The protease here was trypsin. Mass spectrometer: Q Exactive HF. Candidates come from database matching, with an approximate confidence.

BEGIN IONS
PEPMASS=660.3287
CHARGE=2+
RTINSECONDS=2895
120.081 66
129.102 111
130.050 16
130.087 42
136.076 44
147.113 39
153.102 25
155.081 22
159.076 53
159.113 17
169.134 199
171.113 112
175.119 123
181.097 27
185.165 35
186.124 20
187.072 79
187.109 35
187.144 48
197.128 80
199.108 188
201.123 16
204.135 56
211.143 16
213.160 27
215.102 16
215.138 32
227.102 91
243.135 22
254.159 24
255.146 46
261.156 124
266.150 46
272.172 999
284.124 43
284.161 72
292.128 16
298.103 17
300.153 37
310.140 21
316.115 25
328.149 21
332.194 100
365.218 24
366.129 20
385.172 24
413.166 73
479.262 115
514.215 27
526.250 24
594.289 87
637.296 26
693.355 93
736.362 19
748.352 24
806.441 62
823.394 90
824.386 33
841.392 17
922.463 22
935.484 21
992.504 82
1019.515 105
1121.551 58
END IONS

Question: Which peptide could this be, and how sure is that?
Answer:
* TPEGEIVDFAGGK (99%)

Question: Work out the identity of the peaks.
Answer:
mz,ion
199.108,b2
261.156,y3
479.262,y5
171.113,a2
129.102,y1-H2O
332.194,y4
693.355,y7
594.289,y6
992.504,y10
413.166,internal-PEGE
120.081,immonium F
806.441,y8
1121.551,y11
204.135,y2
284.124,internal-PEG
130.087,y1-NH3
147.113,y1
300.153,a3
187.109,y2-NH3
181.097,b2-H2O
514.215,b5
316.115,internal-EGE
385.172,b4
526.250,internal-PEGEI
310.140,b3-H2O
328.149,b3
935.484,y9
186.124,y2-H2O
841.392,b8
298.103,internal-EGE-H2O

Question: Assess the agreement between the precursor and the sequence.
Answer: theoretical_mz=660.3275; error=+1.8 ppm.

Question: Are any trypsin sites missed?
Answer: It has none.

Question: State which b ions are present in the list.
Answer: b2, b3, b4, b5 and b8.